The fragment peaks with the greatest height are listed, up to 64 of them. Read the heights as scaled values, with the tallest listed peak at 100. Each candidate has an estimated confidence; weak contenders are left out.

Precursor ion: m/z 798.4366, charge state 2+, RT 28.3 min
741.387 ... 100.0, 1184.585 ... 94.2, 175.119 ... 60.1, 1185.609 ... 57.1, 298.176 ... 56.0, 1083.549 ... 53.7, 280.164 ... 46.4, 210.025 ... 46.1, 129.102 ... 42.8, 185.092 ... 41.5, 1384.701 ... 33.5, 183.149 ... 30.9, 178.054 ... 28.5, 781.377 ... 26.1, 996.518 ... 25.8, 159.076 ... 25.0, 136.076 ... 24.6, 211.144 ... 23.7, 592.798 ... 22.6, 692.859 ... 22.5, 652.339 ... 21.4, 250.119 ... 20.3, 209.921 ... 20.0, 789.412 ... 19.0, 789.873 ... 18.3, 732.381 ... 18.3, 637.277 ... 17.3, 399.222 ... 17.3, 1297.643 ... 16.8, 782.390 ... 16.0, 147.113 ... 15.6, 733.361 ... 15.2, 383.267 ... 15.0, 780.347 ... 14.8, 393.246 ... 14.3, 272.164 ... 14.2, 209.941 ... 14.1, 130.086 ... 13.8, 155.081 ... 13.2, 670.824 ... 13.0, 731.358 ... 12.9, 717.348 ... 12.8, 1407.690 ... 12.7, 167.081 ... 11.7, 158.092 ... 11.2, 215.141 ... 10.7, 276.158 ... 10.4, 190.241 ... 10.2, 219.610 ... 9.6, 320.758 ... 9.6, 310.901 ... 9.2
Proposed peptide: IPSITSSKENSYIR with an M+1 precursor
Certainty: 90%
Elemental formula: C69H115N19O24
Monoisotopic mass: 1593.8362 Da
Intensity explained: 60%
Cleavages seen: 9 of 13
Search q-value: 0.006
Order not shown by the fragments: S7-K8, N10-I13
Fragment annotation: 136.076 -> Imm-Y, 158.092 -> y1-NH3, 167.081 -> int. PS-H2O, 175.119 -> y1, 183.149 -> a2, 185.092 -> int. PS, 211.144 -> b2, 215.141 -> int. IT, 280.164 -> b3-H2O, 298.176 -> b3, 393.246 -> b4-H2O, 399.222 -> b8-NH3^2+, 592.798 -> y10^2+, 652.339 -> y5, 692.859 -> y12^2+, 732.381 -> y13-H2O^2+, 741.387 -> y13^2+, 781.377 -> y6, 789.412 -> precursor-NH3^2+, 996.518 -> y8, 1083.549 -> y9, 1184.585 -> y10, 1384.701 -> y12

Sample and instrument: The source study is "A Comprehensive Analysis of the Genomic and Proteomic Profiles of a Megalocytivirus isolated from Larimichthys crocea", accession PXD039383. Species: Megalocytivirus sp. Recorded for this sample: strain: FD201807; material: purified virions; genome: OQ475017. The peptides come from proteins digested with trypsin. MS instrument: Q Exactive HF | fragmentation: HCD.